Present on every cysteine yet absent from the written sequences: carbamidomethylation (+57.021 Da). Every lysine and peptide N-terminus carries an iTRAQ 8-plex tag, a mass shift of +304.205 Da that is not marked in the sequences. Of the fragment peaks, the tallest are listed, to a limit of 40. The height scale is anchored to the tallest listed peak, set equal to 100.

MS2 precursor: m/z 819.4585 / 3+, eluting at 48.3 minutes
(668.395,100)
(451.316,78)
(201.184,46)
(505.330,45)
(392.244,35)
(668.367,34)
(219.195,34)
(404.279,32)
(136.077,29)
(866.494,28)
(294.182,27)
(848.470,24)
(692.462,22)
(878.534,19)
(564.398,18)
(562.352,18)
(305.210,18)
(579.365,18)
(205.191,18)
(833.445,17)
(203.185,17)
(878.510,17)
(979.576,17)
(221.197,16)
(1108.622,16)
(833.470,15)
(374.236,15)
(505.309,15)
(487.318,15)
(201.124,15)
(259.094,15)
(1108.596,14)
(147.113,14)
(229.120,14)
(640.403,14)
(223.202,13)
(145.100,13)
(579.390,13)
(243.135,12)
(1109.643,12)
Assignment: SIYPTLEIDIEGELQK [high, 99%]
Modifications: only the fixed ones | Chemical formula: C97[13C]14H182N24[15N]2O35 | Calculated mass: 2455.3671 Da | Backbone bonds with an ion: 9 of 15 | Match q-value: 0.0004 | Protein match: Adenylosuccinate synthetase isozyme 2 (ADSS2, A0ABI7WL55) | Taxon: Felis catus | Neutral mass: 2455.354 Da | Order not shown by the fragments: P4-T5, I8-E11, G12-E13, L14-Q15
Assigned peaks: b3 (668.395), y1 (451.316), b2 (505.330), b1 (392.244), Y immonium (136.077), b5 (866.494), y3 (692.462), y5 (878.534), y2-17 (562.352), b6 (979.576), b7 (1108.622), b2-18 (487.318), int. ID-28 (201.124), int. ID (229.120), a3 (640.403), int. LE (243.135)

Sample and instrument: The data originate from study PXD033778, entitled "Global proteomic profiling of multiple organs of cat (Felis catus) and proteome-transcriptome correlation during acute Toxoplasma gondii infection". The sample was sourced from Felis catus. The sample: time: 7 days post-infection. Proteins were proteolysed with trypsin. The measurements were made on TripleTOF 5600.